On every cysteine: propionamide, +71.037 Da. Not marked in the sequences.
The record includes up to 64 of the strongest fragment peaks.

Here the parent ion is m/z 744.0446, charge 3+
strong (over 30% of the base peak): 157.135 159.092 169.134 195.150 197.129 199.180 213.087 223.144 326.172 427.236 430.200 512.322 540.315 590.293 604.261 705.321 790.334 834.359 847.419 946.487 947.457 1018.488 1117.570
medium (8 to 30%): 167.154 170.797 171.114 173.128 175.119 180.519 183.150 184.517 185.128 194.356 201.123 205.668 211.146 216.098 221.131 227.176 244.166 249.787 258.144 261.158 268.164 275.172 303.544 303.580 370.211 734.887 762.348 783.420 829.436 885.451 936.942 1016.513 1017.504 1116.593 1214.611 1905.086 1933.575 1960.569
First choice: LLPDIYDWPVALEN(+0.98)WEQK (prob. 0.99)
Molecular formula: C106H152N22O31
Calculated mass: 2229.0994 Da
Error: +5.6 ppm
Backbone bonds with an ion: 9 of 17
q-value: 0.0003
Source protein: Neprilysin (MME, E1BPL8)
Protein positions: 160-177
Taxon: Bos taurus
Observed mass: 2229.112 Da
Ion assignments: 159.092 is W immonium, 199.180 is a(2), 227.176 is b(2), 258.144 is y(2)-NH3, 268.164 is int(PVA), 275.172 is y(2), 326.172 is int(LPD), 590.293 is y(4), 604.261 is int(PDIYD), 705.321 is y(5), 834.359 is y(6), 947.457 is y(7), 1016.513 is b(8), 1018.488 is y(8), 1117.570 is y(9), 1214.611 is y(10)

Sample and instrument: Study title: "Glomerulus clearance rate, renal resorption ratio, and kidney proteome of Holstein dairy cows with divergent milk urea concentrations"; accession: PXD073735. Species sampled: Bos taurus. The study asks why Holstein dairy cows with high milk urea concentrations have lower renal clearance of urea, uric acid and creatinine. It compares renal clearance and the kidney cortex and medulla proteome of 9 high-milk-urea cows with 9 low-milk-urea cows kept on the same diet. Experimental condition: strain: German Holstein; material: kidney cortex and medulla; medium: total mixed ration, 15% crude protein. Enzyme used for proteolysis: trypsin. Mass spectrometer used: Q Exactive HF.